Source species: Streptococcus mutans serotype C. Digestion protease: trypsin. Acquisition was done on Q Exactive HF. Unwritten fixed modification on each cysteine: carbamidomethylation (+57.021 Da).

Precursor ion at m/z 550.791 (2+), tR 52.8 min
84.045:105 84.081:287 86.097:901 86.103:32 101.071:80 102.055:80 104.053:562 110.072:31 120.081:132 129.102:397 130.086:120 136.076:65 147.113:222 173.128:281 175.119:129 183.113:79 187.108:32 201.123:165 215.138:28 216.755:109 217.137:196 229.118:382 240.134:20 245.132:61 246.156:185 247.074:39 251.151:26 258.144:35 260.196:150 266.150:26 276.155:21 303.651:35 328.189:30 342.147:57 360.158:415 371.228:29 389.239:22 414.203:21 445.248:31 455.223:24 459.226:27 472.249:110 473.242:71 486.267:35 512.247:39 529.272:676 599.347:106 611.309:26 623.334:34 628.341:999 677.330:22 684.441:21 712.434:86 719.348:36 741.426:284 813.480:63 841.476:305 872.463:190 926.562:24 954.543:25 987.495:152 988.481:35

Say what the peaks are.
175.119: y1
246.156: y2
472.249: y4
529.272: y5
628.341: y6
741.426: y7
872.463: y8
987.495: y9
229.118: b2
360.158: b3
473.242: b4
455.223: y4-NH3
512.247: y5-NH3
611.309: y6-NH3
342.147: b3-H2O
201.123: a2
445.248: a4
217.137: int(MI-CO)
245.132: int(MI)
247.074: int(DM)
459.226: int(DMIV)
84.045: imm E-H2O
86.097: imm L/I
102.055: imm E
104.053: imm M

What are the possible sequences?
{"IDMIVGPEAR": "very high"}

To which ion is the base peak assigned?
The signal at m/z 628.341 is annotated y6: the last 6 residues (VGPEAR), charge 1+.

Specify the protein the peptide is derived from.
Adenine phosphoribosyltransferase (apt, Q8DT95), residues 49 to 58.

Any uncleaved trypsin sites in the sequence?
There are none.